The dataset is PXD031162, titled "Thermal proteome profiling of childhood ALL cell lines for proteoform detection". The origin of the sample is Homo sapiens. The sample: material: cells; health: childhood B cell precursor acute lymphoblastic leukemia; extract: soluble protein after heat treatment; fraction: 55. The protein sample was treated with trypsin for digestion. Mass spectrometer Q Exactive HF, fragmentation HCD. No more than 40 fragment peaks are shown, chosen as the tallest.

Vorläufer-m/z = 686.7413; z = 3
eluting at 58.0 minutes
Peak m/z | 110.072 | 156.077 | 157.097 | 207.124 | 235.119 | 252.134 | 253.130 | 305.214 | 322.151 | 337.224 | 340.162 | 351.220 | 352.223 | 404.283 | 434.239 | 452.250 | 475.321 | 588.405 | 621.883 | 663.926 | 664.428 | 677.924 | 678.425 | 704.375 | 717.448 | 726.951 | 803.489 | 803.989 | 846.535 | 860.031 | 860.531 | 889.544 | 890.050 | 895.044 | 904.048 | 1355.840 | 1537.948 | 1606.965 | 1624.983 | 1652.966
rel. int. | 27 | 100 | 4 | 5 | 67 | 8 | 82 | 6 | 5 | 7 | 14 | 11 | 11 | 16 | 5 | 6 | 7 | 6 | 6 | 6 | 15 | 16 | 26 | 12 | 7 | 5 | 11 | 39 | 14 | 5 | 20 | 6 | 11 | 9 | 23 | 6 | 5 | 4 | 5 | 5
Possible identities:
1) [TMTpro]-VALEGLRPTIPPGISPH [0.99]
Formula: C88[13C]7H157N23[15N]2O25 | Monoisotopic mass: 2057.1958 Da | Intensity explained: 61% | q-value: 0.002 | Protein: Scaffold protein ILK (ILK, Q13418)
Assigned peaks: 110.07 is H immonium; 156.08 is y1; 235.12 is y2-H2O; 252.13 is internal-PPG; 253.13 is y2; 305.21 is tag ion; 322.15 is y3-H2O; 340.16 is y3; 404.28 is b1; 452.25 is internal-PPGIS; 475.32 is b2; 588.41 is b3; 677.92 is b10++; 704.38 is y7; 717.45 is b4; 803.49 is b13++; 860.03 is b14++